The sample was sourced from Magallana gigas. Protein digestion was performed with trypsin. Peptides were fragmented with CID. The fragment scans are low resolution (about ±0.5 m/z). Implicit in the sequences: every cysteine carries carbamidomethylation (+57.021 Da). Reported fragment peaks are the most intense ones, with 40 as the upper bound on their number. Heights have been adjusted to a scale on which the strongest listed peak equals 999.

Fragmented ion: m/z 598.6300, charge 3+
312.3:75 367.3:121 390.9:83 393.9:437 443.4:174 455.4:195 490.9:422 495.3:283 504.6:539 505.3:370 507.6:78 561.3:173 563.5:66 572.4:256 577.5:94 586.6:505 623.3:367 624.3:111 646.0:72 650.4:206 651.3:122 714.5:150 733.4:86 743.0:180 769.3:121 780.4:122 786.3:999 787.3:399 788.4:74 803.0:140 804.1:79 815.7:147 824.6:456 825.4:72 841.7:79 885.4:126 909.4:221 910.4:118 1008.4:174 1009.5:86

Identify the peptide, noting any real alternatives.
FKDIFEEVYQQGYK (confidence 0.99)

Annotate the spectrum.
y5++: 312.3
y3: 367.3
b6++: 390.9
y6++: 393.9
y7++: 443.4
b7++: 455.4
y4: 495.3
b8++: 504.6
y8++: 507.6
y9++: 572.4
b9-H2O++: 577.5
b9++: 586.6
y5: 623.3
y5 isotope: 624.3
y10++: 646.0
b10++: 650.4
b11++: 714.5
b12++: 743.0
y6-NH3: 769.3
b6: 780.4
y6: 786.3
y6 isotope: 787.3
b13++: 824.6
y7: 885.4
b7: 909.4
b7 isotope: 910.4
b8: 1008.4
b8 isotope: 1009.5

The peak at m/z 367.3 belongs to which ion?
That's y3 at m/z 367.3, in other words the last 3 residues (GYK), charge 1+.

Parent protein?
Isocitrate dehydrogenase [NADP] (Q5QGY7), residues 264 to 277 (not unique: other genes encoding it, 8).